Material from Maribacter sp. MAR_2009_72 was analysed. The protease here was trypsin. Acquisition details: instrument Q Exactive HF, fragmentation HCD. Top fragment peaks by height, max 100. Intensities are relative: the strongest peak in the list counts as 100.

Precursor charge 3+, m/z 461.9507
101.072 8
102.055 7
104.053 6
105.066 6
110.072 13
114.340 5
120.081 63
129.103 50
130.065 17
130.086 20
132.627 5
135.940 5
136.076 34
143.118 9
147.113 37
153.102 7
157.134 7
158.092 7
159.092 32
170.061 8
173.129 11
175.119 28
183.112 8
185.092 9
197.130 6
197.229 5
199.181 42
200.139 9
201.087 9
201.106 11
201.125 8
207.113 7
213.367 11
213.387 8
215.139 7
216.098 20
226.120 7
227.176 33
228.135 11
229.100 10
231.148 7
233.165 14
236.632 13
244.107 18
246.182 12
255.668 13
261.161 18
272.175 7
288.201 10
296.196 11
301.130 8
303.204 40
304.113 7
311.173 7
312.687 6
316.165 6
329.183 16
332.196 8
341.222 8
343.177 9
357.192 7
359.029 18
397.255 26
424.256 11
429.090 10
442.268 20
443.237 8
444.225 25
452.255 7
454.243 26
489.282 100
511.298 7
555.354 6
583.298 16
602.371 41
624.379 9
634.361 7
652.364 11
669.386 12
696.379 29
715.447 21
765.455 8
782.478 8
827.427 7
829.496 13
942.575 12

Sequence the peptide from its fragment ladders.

Neutral precursor mass: 1382.830 Da, from m/z 461.9507 at charge 3+.

The y-ion series, read from the C-terminus, with a start of 19.018 (water plus a proton):
y1 147.113: +128.095 = K
y2 246.182: +99.069 = V
y3 303.204: +57.022 = G
y4 489.282: +186.078 = W
y5 602.371: +113.089 = L/I
y6 715.447: +113.076 = L/I
y7 829.496: +114.049 = N
y8 942.575: +113.079 = L/I
What is left from the last y ion to MH+: 441.26 = an open gap

b ladder (N-terminus first), start = proton (1.007):
b2 227.176: +226.169 = perhaps L/I + L/I
b4 442.268: +215.092 = a gap that may be N + T, or Q + S (this step gives no order)
b5 555.354: +113.086 = L/I
b6 669.386: +114.032 = N
b7 782.478: +113.092 = L/I

Together the steps give [226.169][215.092]LNLLWGVK, with each open stretch written as its mass. L is written for L/I.

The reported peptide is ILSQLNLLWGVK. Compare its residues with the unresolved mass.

IL accounts for the 226.169 gap (calc. 226.168).
SQ accounts for the 215.092 gap (calc. 215.091).
Whole peptide: calculated 1382.829 Da, measured 1382.830.

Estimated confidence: 99%
Labelled peaks: 147.11: y1 +K | 246.18: y2 +V | 303.20: y3 +G | 489.28: y4 +W | 602.37: y5 +L | 715.45: y6 +L | 829.50: y7 +N | 942.58: y8 +L | 227.18: b2 +IL | 442.27: b4 +SQ | 555.35: b5 +L | 669.39: b6 +N | 782.48: b7 +L | 129.10: y1-H2O | 130.09: y1-NH3 | 236.63: y4-NH3^2 | 296.20: b3-H2O | 424.26: b4-H2O | 652.36: b6-NH3 | 765.46: b7-NH3 | 199.18: a2 | 311.17: internal-LSQ-H2O | 329.18: internal-LSQ | 341.22: internal-LNL | 343.18: internal-WGV | 357.19: internal-LWG | 101.07: Imm-Q | 159.09: Imm-W